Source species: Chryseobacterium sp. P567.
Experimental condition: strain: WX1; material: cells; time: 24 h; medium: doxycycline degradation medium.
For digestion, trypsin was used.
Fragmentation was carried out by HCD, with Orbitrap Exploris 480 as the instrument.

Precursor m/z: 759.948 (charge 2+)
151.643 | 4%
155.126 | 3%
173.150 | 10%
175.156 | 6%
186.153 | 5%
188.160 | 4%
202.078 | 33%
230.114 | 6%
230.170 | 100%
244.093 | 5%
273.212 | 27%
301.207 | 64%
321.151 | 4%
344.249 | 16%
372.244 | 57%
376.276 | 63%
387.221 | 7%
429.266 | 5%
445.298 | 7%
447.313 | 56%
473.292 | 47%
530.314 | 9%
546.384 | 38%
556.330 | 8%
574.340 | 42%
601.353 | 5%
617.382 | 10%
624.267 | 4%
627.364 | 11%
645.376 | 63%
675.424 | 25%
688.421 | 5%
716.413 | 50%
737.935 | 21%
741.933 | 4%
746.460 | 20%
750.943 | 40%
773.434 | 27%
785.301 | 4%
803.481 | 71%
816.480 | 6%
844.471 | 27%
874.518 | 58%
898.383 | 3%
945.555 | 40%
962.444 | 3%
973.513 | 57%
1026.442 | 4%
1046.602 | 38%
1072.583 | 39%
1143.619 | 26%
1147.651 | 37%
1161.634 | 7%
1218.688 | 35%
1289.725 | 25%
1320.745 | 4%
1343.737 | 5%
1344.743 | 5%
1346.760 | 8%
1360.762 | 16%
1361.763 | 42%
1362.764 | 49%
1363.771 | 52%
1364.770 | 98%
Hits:
* [+229.1629]-AATTAAGAEVAK[+229.1629] (0.99)
Modifications: a TMT 6/10/11-plex tag on the N-terminus and a TMT 6/10/11-plex tag on K12
Chemical formula: C60[13C]8H117N15[15N]2O21
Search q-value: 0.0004
Order not shown by the fragments: none
Assigned peaks:
230.170: cleaved tag
273.212: a1+
301.207: b1+
344.249: a2+
372.244: b2+
376.276: y1+
445.298: a3+
447.313: y2+
473.292: b3+
546.384: y3+
556.330: b4-H2O+
574.340: b4+
617.382: a5+
627.364: b5-H2O+
645.376: b5+
675.424: y4+
688.421: a6+
716.413: b6+
746.460: y5+
750.943: prec-H2O++
773.434: b7+
803.481: y6+
816.480: a8+
844.471: b8+
874.518: y7+
945.555: y8+
973.513: b9+
1046.602: y9+
1072.583: b10+
1143.619: b11+
1147.651: y10+
1218.688: y11+